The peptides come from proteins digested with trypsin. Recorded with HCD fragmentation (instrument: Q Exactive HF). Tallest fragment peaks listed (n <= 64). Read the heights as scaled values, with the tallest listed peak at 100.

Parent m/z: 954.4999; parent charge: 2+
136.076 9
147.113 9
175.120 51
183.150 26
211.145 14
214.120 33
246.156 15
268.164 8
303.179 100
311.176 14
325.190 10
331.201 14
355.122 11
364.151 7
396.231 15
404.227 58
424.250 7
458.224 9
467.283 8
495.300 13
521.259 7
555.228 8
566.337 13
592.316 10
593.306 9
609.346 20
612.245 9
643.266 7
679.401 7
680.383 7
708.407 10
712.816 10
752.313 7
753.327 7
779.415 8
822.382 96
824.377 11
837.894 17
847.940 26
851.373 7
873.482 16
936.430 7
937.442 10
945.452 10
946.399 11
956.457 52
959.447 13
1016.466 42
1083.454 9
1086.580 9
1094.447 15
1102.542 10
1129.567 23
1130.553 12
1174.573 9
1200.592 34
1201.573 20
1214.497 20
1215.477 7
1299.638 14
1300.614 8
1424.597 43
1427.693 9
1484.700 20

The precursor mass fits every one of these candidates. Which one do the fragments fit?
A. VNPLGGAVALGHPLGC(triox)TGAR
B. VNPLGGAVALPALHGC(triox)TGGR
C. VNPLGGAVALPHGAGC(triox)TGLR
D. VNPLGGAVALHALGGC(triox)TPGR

Option: A; peptide: VNPLGGAVALGHPLGC(triox)TGAR. Matched b and y ions: 19 for A, 12 for B, 12 for C and 12 for D.

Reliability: fairly confident, 90%
Peak assignments:
- y1, 175.120
- int. PL-28, 183.150
- int. PL, 211.145
- b2, 214.120
- y2, 246.156
- y3, 303.179
- b3, 311.176
- int. NPL, 325.190
- y4, 404.227
- b4, 424.250
- y5, 555.228
- b7-17, 592.316
- b7, 609.346
- y6, 612.245
- b8, 708.407
- y8, 822.382
- y18^2+, 847.940
- y9, 959.447
- y10, 1016.466
- y11, 1129.567
- y12, 1200.592
- y13, 1299.638
- y15, 1427.693
- y16, 1484.700